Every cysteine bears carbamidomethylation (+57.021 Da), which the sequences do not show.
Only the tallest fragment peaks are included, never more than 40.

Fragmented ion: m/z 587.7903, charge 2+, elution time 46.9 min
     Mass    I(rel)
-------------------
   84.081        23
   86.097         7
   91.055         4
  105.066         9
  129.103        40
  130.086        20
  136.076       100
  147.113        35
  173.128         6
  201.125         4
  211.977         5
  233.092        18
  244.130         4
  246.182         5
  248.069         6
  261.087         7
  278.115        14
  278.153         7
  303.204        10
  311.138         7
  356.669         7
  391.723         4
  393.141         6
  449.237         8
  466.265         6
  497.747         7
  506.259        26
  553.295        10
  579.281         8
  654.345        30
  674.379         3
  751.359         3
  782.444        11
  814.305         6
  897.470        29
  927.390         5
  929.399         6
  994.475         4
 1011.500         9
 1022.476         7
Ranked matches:
* YNDKTSYGVK (firm, 99%)
PTMs: none
Calculated monoisotopic mass: 1173.5666 Da
Mass error: -0.5 ppm
Explained intensity: 80%
Source protein: Uncharacterized protein SAV0968 (SAV0968, Q99VC2)
Species: Staphylococcus aureus
Order not shown by the fragments: none
Explained peaks:
imm(Y): 136.076
y1-H2O: 129.103
y1: 147.113
y6: 654.345
y8: 897.470
y9(2+): 506.259
imm(K-NH3): 84.081
y1-NH3: 130.086
b2: 278.115
y7: 782.444
y5: 553.295
y3: 303.204
y9: 1011.500
precursor-NH3(2+): 579.281
y8(2+): 449.237
y9-NH3(2+): 497.747
b2-NH3: 261.087
b8: 929.399
b3: 393.141
y4: 466.265
y2: 246.182
internal DK: 244.130
y7(2+): 391.723
y9-NH3: 994.475

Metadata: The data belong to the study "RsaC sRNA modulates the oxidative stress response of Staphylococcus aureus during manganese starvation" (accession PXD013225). Organism(s): Staphylococcus aureus. The sample: material: cytoplasmic proteins; method: label-free nanoLC-MS/MS. The peptides result from digestion with trypsin.